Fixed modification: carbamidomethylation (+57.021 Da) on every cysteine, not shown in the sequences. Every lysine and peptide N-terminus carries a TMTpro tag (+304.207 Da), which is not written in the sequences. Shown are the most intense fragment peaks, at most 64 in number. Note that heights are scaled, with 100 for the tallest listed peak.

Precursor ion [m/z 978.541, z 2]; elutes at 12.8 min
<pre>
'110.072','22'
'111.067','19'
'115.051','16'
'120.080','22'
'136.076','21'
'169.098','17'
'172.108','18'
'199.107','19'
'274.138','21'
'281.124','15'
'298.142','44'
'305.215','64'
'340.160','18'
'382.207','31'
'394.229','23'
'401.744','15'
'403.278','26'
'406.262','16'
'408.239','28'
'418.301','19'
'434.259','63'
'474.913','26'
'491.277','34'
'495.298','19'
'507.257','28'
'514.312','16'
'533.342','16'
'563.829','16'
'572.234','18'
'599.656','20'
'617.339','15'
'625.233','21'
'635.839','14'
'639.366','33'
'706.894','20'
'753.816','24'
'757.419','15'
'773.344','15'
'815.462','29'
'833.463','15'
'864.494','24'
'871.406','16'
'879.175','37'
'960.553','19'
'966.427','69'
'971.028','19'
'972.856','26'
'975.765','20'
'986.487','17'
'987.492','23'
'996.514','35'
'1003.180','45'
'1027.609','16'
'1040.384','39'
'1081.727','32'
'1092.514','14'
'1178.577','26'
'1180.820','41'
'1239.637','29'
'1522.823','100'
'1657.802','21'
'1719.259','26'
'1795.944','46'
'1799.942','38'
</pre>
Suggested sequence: EPNGLIVLYEVSYR (about even)
Marked peaks:
<pre>
'110.072','22' = ?
'111.067','19' = ?
'115.051','16' = ?
'120.080','22' = ?
'136.076','21' = Imm-Y
'169.098','17' = ?
'172.108','18' = ?
'199.107','19' = ?
'274.138','21' = ?
'281.124','15' = ?
'298.142','44' = ?
'305.215','64' = intact tag
'340.160','18' = ?
'382.207','31' = ?
'394.229','23' = ?
'401.744','15' = ?
'403.278','26' = ?
'406.262','16' = a1
'408.239','28' = ?
'418.301','19' = ?
'434.259','63' = b1
'474.913','26' = ?
'491.277','34' = ?
'495.298','19' = ?
'507.257','28' = y4-NH3
'514.312','16' = ?
'533.342','16' = ?
'563.829','16' = ?
'572.234','18' = ?
'599.656','20' = ?
'617.339','15' = ?
'625.233','21' = ?
'635.839','14' = ?
'639.366','33' = ?
'706.894','20' = ?
'753.816','24' = ?
'757.419','15' = ?
'773.344','15' = ?
'815.462','29' = b5
'833.463','15' = ?
'864.494','24' = ?
'871.406','16' = ?
'879.175','37' = ?
'960.553','19' = ?
'966.427','69' = ?
'971.028','19' = ?
'972.856','26' = ?
'975.765','20' = ?
'986.487','17' = ?
'987.492','23' = ?
'996.514','35' = ?
'1003.180','45' = ?
'1027.609','16' = b7
'1040.384','39' = ?
'1081.727','32' = ?
'1092.514','14' = ?
'1178.577','26' = ?
'1180.820','41' = ?
'1239.637','29' = ?
'1522.823','100' = y13
'1657.802','21' = ?
'1719.259','26' = ?
'1795.944','46' = ?
'1799.942','38' = ?
</pre>

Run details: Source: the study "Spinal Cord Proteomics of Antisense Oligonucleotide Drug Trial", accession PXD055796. The sample is from Homo sapiens. Post-mortem spinal cord tissue from C9orf72 ALS patients treated with the antisense oligonucleotide BIIB078, untreated C9orf72 ALS cases and controls was profiled by global proteomics to assess target engagement and proteome changes. Samples were TMT-multiplexed in two batches, each fractionated offline by high-pH reversed-phase chromatography. Experimental condition: run type: fraction series; material: spinal cord tissue; extract: high-pH reversed-phase peptide fraction; fraction: 87. Cleaved with trypsin. The instrument was Orbitrap Astral, and the fragmentation method was HCD.